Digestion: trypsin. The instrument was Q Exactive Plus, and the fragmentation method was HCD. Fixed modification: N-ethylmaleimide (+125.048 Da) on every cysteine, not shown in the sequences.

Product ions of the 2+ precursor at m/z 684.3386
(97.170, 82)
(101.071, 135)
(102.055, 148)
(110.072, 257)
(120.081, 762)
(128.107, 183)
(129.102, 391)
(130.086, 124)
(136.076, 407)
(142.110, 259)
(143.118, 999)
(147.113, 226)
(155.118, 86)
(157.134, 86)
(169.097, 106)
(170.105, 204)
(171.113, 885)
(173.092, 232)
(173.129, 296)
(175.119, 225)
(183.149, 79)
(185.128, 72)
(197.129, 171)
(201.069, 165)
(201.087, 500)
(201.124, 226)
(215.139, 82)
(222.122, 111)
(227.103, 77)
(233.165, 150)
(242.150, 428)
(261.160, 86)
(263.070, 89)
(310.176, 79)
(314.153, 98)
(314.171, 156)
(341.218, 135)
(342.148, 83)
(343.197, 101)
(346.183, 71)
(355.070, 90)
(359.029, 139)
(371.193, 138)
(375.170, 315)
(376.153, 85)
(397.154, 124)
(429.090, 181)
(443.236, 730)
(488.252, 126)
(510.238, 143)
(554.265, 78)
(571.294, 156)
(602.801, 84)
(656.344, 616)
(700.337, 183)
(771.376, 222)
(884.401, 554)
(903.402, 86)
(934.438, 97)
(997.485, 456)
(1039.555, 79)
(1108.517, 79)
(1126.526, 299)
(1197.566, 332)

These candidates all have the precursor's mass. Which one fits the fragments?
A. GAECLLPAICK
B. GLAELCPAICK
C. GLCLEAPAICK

Answer: B
Matching b and y ions: 4 for A, 11 for B and 6 for C.

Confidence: almost certain
Interpreted peaks:
102.055: imm. E
129.102: y(1)-H2O
130.086: y(1)-NH3
143.118: a(2)
147.113: y(1)
171.113: b(2)
242.150: b(3)
314.171: LAE internal
343.197: a(4)
371.193: b(4)
375.170: y(2)
397.154: CPA internal
488.252: y(3)
510.238: LCPA internal
656.344: y(5)
884.401: y(6)
997.485: y(7)
1108.517: y(8)-H2O
1126.526: y(8)
1197.566: y(9)